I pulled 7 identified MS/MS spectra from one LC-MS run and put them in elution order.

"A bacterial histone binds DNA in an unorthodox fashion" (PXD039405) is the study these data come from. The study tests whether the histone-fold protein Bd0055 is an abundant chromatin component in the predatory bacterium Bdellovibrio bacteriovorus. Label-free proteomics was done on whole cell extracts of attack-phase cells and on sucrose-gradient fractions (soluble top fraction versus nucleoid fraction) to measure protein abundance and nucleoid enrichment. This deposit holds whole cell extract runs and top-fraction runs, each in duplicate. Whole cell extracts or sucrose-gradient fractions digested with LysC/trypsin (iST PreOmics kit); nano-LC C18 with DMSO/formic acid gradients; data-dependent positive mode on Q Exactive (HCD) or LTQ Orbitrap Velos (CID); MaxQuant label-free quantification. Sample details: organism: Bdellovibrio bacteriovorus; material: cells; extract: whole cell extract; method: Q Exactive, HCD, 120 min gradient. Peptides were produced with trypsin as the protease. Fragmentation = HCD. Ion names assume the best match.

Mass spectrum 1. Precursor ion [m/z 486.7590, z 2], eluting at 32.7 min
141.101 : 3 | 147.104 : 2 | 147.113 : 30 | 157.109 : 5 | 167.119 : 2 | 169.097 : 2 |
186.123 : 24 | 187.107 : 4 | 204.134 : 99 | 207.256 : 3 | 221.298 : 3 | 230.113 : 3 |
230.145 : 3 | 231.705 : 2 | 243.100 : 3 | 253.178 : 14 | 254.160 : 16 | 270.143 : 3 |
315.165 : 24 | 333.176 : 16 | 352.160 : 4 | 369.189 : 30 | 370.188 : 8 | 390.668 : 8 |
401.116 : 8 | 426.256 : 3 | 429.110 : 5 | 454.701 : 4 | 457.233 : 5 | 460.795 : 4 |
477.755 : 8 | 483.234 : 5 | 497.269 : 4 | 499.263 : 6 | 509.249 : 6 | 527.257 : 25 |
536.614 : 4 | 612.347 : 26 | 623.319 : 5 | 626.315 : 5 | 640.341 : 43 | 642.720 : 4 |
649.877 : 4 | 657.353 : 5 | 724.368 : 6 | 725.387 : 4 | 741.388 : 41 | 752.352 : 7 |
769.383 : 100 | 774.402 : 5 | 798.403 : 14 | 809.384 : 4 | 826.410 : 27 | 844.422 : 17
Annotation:
y1: 147.113
y2: 204.134
y3: 333.176
b2: 254.160
b3: 369.189
b5: 527.257
b6: 640.341
b7: 769.383
b8: 826.410
y2-H2O: 186.123
y2-NH3: 187.107
y3-H2O: 315.165
y8-H2O: 798.403
b3-NH3: 352.160
b5-H2O: 509.249
b6-NH3: 623.319
b7-NH3: 752.352
b8-NH3: 809.384
a5: 499.263
a6: 612.347
a7: 741.388
precursor-H2O^2+: 477.755
Sequences that fit:
* RPDGTLEGK [99%]
Modifications: none; Molecular formula: C40H69N13O15; Intensity explained: 78%

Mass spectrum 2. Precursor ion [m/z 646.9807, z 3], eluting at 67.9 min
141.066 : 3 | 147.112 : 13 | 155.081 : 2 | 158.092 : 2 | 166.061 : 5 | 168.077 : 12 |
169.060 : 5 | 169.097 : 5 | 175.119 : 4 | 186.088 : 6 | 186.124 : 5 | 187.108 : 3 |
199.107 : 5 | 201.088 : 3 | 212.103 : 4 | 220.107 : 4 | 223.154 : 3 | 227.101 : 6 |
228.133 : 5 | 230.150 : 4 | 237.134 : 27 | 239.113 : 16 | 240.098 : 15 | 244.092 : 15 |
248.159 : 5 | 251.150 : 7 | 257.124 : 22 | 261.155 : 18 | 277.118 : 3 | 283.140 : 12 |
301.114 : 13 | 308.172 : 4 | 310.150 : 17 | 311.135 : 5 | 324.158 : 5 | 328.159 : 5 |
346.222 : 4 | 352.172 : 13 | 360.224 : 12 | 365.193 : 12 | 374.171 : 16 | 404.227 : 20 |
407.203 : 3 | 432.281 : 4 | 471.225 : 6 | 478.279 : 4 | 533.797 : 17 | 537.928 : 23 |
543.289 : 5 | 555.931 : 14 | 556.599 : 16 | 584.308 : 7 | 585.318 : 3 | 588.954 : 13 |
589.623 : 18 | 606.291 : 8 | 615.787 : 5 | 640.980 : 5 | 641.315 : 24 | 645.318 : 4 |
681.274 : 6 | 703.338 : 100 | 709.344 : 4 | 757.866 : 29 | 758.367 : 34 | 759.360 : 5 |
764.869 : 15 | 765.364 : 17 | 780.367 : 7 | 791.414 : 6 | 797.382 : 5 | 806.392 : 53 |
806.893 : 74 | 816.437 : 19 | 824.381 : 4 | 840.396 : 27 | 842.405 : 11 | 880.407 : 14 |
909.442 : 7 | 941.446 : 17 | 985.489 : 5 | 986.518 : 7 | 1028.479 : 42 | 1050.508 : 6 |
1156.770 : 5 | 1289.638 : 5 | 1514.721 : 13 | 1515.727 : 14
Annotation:
y1: 175.119
y3: 404.227
y5: 606.291
y6: 703.338
y6^2+: 352.172
y7: 840.396
y8: 941.446
y8^2+: 471.225
y9: 1028.479
y12^2+: 709.344
y13: 1514.721
y13^2+: 757.866
y14^2+: 806.392
b2: 186.088
b3: 257.124
b4: 328.159
y14-H2O^2+: 797.382
b2-H2O: 168.077
b2-NH3: 169.060
b3-H2O: 239.113
b3-NH3: 240.098
b4-H2O: 310.150
b4-NH3: 311.135
b5-H2O: 407.203
b8-H2O: 780.367
b15-H2O^2+: 759.360
a2: 158.092
precursor-H2O^3+: 640.980
precursor-NH3^3+: 641.315
internal-AP: 169.097
internal-PE-CO: 199.107
internal-PE: 227.101
internal-DQ: 244.092
internal-EF: 277.118
internal-PPE: 324.158
internal-PEF: 374.171
internal-PPEFI: 584.308
y13^2+ M+1: 758.367
y14^2+ M+1: 806.893
y13 M+1: 1515.727
Sequences that fit:
* QGAAPPEFISTHPSDQTR [99%]
Modifications: none; Molecular formula: C83H127N25O29; Intensity explained: 62%

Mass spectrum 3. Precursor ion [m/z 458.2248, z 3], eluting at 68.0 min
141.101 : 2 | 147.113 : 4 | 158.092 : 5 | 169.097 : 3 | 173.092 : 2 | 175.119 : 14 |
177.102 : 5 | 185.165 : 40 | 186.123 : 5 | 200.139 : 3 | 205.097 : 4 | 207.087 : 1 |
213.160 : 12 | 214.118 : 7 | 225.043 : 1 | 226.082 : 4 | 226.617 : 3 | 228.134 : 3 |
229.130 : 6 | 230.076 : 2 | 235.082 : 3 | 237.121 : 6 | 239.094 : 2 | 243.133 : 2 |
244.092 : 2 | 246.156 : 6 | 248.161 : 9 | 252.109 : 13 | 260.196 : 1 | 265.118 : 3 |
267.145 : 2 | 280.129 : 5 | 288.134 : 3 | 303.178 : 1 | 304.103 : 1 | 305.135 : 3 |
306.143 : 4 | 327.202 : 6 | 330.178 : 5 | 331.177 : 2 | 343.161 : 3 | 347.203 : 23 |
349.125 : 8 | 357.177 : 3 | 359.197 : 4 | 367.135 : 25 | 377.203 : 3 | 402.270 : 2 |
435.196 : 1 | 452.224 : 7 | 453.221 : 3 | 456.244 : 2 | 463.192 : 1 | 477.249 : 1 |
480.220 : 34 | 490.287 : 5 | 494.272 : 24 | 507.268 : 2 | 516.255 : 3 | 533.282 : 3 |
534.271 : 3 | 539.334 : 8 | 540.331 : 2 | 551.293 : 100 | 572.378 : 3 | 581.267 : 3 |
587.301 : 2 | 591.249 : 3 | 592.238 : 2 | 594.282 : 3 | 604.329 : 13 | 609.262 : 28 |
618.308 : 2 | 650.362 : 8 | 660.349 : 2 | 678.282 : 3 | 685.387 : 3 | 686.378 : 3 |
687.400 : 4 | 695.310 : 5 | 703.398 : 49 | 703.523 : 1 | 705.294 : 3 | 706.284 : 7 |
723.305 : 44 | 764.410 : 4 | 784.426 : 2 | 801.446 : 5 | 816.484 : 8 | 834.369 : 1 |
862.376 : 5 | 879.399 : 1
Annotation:
y1: 175.119
y2: 246.156
y3: 347.203
y4: 494.272
y5: 551.293
y6: 650.362
y7: 764.410
y11^2+: 618.308
b2: 252.109
b3: 367.135
b4: 480.220
b5: 609.262
b5^2+: 305.135
b6: 723.305
b8: 879.399
y1-NH3: 158.092
y2-NH3: 229.130
y3-NH3: 330.178
y4-NH3: 477.249
y5-H2O: 533.282
y5-NH3: 534.271
y5-H2O^2+: 267.145
b2-NH3: 235.082
b3-H2O: 349.125
b4-NH3: 463.192
b5-H2O: 591.249
b5-NH3: 592.238
b6-H2O: 705.294
b6-NH3: 706.284
b8-NH3: 862.376
a5: 581.267
a6: 695.310
precursor-H2O^3+: 452.224
internal-TA: 173.092
internal-GF-CO: 177.102
internal-NV-CO: 186.123
internal-GF: 205.097
internal-NV: 214.118
internal-EN-H2O: 226.082
internal-ND: 230.076
internal-LE: 243.133
internal-EN: 244.092
internal-GFT-H2O: 288.134
internal-GFT: 306.143
internal-LEN: 357.177
internal-LENV: 456.244
Sequences that fit:
* HNDLENVGFTAR [99%]
Modifications: none; Molecular formula: C58H89N19O20; Intensity explained: 65%
Looks chimeric with: INDGLAAIK, 2+, precursor 457.77. Ions: y1 147.113, b2 228.134, y2 260.196, b3 343.161, y4 402.270, y6 572.378, y7 687.400, y8 801.446

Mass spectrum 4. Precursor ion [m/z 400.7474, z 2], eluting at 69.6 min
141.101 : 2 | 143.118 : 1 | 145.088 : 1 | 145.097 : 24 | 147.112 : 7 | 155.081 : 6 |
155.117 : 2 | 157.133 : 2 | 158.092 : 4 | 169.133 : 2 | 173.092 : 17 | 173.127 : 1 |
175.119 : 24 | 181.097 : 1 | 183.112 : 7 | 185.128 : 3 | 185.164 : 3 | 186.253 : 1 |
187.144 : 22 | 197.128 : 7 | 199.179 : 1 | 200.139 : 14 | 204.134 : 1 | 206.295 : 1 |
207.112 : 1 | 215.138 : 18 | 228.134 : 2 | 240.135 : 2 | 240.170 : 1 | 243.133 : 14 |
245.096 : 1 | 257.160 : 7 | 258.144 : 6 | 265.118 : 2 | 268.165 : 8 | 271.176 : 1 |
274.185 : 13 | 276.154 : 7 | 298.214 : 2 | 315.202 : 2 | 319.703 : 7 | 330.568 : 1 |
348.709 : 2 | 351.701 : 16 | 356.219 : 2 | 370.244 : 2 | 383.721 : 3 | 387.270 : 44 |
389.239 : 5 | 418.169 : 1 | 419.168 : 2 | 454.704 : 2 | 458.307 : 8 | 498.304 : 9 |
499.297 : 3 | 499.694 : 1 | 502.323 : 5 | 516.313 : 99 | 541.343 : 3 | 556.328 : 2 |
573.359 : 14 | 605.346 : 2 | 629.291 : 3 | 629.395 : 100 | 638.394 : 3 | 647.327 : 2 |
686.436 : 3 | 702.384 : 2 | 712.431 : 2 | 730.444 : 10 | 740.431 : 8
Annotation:
y1: 147.112
y2: 276.154
y3: 389.239
y4: 502.323
y5: 573.359
y6: 686.436
b2: 228.134
y2-H2O: 258.144
y5-NH3: 556.328
a2: 200.139
a3: 271.176
Sequences that fit:
* NLALIEK [90%]
Modifications: none; Molecular formula: C36H65N9O11; Intensity explained: 11%

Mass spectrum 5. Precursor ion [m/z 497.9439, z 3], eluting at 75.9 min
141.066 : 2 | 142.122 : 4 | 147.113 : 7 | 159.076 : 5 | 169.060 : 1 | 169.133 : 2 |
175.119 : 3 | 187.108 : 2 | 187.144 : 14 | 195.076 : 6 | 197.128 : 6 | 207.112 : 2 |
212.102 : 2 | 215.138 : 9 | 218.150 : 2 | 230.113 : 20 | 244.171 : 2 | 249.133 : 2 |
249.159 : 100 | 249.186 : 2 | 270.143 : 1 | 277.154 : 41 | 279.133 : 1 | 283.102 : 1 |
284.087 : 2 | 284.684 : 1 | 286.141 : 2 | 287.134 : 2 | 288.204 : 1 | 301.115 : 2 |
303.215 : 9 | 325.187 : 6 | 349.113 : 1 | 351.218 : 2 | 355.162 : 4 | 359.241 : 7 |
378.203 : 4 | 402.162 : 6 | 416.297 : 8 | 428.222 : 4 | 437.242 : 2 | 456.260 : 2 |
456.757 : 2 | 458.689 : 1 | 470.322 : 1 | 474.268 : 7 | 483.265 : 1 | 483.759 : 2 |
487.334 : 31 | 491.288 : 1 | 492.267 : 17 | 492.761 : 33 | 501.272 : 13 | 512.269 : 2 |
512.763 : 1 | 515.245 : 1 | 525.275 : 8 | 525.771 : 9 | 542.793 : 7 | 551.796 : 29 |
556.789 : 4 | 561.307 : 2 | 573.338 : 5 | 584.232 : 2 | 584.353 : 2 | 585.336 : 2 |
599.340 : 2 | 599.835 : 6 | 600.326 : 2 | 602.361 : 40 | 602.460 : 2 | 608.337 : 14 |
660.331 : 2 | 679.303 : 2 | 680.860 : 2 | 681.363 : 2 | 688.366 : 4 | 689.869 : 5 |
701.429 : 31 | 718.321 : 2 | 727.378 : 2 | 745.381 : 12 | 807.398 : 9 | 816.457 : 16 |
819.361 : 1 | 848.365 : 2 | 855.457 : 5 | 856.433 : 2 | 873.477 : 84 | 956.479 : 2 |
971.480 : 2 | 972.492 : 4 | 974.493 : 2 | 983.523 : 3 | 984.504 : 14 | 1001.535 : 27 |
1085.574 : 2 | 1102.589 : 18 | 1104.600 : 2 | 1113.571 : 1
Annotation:
y1: 147.113
y2: 303.215
y3: 416.297
y4: 487.334
y4^2+: 244.171
y5: 602.361
y6: 701.429
y6^2+: 351.218
y7: 816.457
y8: 873.477
y8^2+: 437.242
y9: 1001.535
y9^2+: 501.272
y10: 1102.589
y10^2+: 551.796
y11^2+: 608.337
y12^2+: 689.869
b2: 277.154
b4: 491.288
y5-H2O: 584.353
y5-NH3: 585.336
y9-H2O: 983.523
y9-NH3: 984.504
y9-NH3^2+: 492.761
y10-H2O^2+: 542.793
y12-H2O^2+: 680.860
a2: 249.159
precursor-NH3^3+: 492.267
internal-LT-CO: 187.144
internal-LT-H2O: 197.128
internal-TQ-H2O: 212.102
internal-LT: 215.138
internal-TQ: 230.113
internal-VDA: 286.141
internal-TQG: 287.134
internal-QGD: 301.115
internal-YLT: 378.203
internal-TQGD: 402.162
y12-H2O^2+ M+1: 681.363
Sequences that fit:
* IYLTQGDVDAIRK [99%]
Modifications: none; Molecular formula: C66H110N18O21; Intensity explained: 77%

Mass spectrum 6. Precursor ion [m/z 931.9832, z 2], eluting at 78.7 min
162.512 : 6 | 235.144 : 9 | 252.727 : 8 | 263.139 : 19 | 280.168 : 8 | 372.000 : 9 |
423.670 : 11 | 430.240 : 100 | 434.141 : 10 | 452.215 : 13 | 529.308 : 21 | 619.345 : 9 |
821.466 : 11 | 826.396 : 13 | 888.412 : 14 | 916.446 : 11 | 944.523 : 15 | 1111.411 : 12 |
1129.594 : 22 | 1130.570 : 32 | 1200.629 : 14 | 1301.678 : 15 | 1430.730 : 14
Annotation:
y4: 430.240
y5: 529.308
y10: 944.523
y12: 1129.594
y13: 1200.629
y14: 1301.678
y15: 1430.730
b2: 263.139
a2: 235.144
Sequences that fit:
* VYVAETAGQGASTVVPSRA [90%]
Modifications: none; Molecular formula: C80H131N23O28; Intensity explained: 58%

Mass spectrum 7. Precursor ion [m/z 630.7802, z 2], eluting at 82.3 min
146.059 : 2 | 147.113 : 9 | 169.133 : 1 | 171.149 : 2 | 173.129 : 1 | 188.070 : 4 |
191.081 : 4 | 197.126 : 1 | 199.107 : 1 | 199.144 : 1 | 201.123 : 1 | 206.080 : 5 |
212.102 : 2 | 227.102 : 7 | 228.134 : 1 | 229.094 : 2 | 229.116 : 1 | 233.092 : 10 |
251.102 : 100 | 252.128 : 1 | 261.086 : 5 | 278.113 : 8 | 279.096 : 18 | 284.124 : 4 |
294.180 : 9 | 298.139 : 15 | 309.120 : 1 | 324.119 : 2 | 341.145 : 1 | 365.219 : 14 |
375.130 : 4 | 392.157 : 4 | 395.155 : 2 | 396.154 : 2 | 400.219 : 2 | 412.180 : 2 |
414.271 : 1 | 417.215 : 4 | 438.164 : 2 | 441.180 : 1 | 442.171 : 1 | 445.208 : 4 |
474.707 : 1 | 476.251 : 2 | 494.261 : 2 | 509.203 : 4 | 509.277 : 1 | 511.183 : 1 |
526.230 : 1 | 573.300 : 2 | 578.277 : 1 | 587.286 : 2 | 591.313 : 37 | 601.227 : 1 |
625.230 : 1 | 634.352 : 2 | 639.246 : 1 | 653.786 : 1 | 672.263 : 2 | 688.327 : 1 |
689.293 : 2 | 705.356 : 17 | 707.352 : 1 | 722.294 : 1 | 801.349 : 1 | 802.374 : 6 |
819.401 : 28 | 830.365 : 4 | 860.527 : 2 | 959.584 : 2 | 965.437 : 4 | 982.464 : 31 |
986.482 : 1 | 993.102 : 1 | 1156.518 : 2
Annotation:
y1: 147.113
y2: 294.180
y3: 365.219
y4: 494.261
y5: 591.313
y6: 705.356
y7: 819.401
y8: 982.464
b2: 279.096
y4-H2O: 476.251
y5-H2O: 573.300
y6-NH3: 688.327
y7-NH3: 802.374
y8-NH3: 965.437
b2-H2O: 261.086
a2: 251.102
internal-PE-CO: 199.107
internal-NP: 212.102
internal-PE: 227.102
internal-NN: 229.094
internal-YN: 278.113
internal-PEA: 298.139
internal-NPE: 341.145
internal-YNN: 392.157
internal-NPEA: 412.180
internal-YYN: 441.180
internal-PEAF: 445.208
Sequences that fit:
* DYYNNPEAFK [99%]
Modifications: none; Molecular formula: C58H77N13O19; Intensity explained: 77%